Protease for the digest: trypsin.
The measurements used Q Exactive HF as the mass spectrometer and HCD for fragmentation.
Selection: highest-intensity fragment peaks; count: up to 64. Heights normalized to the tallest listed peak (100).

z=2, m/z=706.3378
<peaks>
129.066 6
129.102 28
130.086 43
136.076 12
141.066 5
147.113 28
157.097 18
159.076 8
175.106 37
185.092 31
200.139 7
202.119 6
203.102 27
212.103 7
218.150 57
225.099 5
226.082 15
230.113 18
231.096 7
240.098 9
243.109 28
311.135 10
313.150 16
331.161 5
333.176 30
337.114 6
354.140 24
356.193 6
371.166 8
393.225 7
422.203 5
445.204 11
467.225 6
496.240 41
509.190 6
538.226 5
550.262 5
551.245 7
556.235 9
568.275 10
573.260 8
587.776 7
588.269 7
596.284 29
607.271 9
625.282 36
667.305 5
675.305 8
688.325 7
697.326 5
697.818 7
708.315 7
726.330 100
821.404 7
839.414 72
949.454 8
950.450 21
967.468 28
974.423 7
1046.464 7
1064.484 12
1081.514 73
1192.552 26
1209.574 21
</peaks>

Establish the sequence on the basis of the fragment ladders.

Precursor (2+) at m/z 706.3378: neutral mass 1410.661 Da.

From the C-terminus, the y series, with water plus one proton (19.018) as its origin:
y1 147.113: +128.095 = K
y2 218.150: +71.037 = A
y3 333.176: +115.026 = D
y4 496.240: +163.064 = Y
y5 625.282: +129.042 = E
y6 726.330: +101.048 = T
y7 839.414: +113.084 = L/I
y8 967.468: +128.054 = Q
y9 1081.514: +114.046 = N
y10 1209.574: +128.060 = Q
MH+ - last y ion: 202.09 = a gap that may be A + M, or T + T (this step gives no order)

The b series goes from the N-terminus, and its starting value is a proton (1.007):
b2 203.102: +202.095 = a gap that may be A + M, or T + T (this step gives no order)
b3 331.161: +128.059 = Q
b4 445.204: +114.043 = N
b5 573.260: +128.056 = Q

Combined: [gap 202.095]QNQLTEYDAK. These steps give only the mass of each gap. Any L could be I.

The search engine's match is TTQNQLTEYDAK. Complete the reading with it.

The gap of 202.095 is TT, calculated 202.095.
Calculated mass 1410.663 Da; observed 1410.661 Da.

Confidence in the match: almost certain
Assigned peaks:
- y1, 147.113
- y2, 218.150
- y3, 333.176
- y4, 496.240
- y5, 625.282
- y6, 726.330
- y7, 839.414
- y8, 967.468
- y9, 1081.514
- y10, 1209.574
- b2, 203.102
- b3, 331.161
- b4, 445.204
- b5, 573.260
- y1-H2O, 129.102
- y1-NH3, 130.086
- y2-H2O, 200.139
- y5-H2O, 607.271
- y6-H2O, 708.315
- y7-H2O, 821.404
- y8-H2O, 949.454
- y8-NH3, 950.450
- y9-NH3, 1064.484
- y10-NH3, 1192.552
- y10-H2O 2+, 596.284
- b2-H2O, 185.092
- b3-H2O, 313.150
- b5-NH3, 556.235
- a2, 175.106
- precursor-H2O 2+, 697.326
- precursor-NH3 2+, 697.818
- internal TQ-CO, 202.119
- internal TQ-H2O, 212.103
- internal TQ, 230.113
- internal TE, 231.096
- internal QN, 243.109
- internal NQL, 356.193
- internal QNQ, 371.166
- internal TEYD, 509.190
- imm. Y, 136.076